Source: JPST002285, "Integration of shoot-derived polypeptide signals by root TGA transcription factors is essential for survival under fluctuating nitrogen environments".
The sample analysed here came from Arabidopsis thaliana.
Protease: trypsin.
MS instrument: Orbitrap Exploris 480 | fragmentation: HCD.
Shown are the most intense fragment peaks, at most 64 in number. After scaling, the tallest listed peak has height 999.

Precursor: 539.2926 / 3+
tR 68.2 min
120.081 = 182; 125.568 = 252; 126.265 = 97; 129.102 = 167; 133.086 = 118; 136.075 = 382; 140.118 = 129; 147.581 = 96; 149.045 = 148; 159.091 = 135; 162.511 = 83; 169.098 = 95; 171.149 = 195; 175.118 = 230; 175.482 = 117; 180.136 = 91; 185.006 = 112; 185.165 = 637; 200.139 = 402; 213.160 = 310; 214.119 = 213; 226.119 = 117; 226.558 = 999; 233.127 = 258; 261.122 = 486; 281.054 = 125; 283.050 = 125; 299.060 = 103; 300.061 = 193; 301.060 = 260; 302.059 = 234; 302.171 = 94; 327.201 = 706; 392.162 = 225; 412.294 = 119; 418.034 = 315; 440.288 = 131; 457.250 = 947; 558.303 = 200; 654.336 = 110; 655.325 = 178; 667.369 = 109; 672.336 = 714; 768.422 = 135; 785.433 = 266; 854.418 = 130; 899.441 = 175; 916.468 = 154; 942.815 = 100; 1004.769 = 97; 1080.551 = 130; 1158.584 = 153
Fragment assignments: Y immonium 136.075, y1 175.118, a2 185.165, b2 213.160, internal-VN 214.119, internal-PQ 226.119, internal-PY-CO 233.127, internal-PY 261.122, b3 327.201, internal-PYM 392.162, a4 412.294, b4 440.288, y4 457.250, y5 558.303, y6-H2O 654.336, y6-NH3 655.325, y6 672.336, y7 785.433, y8-NH3 899.441, y8 916.468, y10-H2O 1158.584
Likeliest peptide: IVNIPYMLNTPQGR
Certainty: 99%
Close rivals: none found
Chemical formula: C72H118N20O20S | Precursor error: +0.5 ppm | Matched intensity: 55% | Backbone bonds with an ion: 9 of 13 | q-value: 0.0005 | Observed mass: 1614.856 Da | Residues the ladder does not order: I1-V2, P5-Y6, P11-G13